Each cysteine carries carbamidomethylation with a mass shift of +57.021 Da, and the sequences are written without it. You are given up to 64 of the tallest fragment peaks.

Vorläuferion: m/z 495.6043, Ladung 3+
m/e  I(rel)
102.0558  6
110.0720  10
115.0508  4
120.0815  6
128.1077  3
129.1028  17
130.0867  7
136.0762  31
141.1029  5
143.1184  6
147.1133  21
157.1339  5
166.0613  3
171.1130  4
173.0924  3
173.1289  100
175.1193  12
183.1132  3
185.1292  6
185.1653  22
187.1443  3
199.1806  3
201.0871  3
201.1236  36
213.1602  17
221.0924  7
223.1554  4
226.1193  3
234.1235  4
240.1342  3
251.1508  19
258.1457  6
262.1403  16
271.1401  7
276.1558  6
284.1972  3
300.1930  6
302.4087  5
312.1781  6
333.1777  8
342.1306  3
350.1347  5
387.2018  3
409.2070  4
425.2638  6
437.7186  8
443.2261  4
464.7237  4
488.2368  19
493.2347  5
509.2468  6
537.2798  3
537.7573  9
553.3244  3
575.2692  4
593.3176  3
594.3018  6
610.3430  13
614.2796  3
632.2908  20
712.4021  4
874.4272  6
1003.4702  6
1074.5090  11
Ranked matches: {"LK(+114.04)INEYGQIHR": "confident, 99%"}
PTMs: a diglycine remnant of ubiquitin on K2
Share of listed intensity explained: 16%
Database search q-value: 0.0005
Species: Homo sapiens
Observed mass: 1483.791 Da
Matched peaks: immonium E = 102.06, immonium H = 110.07, immonium Y = 136.08, y1 = 175.12, y2 = 312.18, y6++ = 387.20, y3 = 425.26, y4 = 553.32, y5-NH3 = 593.32, y5 = 610.34, b5 = 712.40

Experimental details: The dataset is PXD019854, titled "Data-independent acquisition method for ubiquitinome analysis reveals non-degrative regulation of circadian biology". Derived from Homo sapiens. The study develops a data-independent acquisition workflow for antibody-enriched diGly (ubiquitin remnant) peptides and applies it to TNF signaling and the circadian ubiquitinome in human cell lines. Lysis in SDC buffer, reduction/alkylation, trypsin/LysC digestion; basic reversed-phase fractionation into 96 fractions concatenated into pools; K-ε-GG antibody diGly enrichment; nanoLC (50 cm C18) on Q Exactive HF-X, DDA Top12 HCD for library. Experimental condition: strain: U2OS; material: cells; treatment: MG132 (proteasome inhibitor); dose: 10 µM; time: 4 h; medium: DMEM with 10% fetal bovine serum; extract: diGly (K-ε-GG) antibody enrichment; fraction: pool P2. Proteins were digested with trypsin. Fragmented using HCD.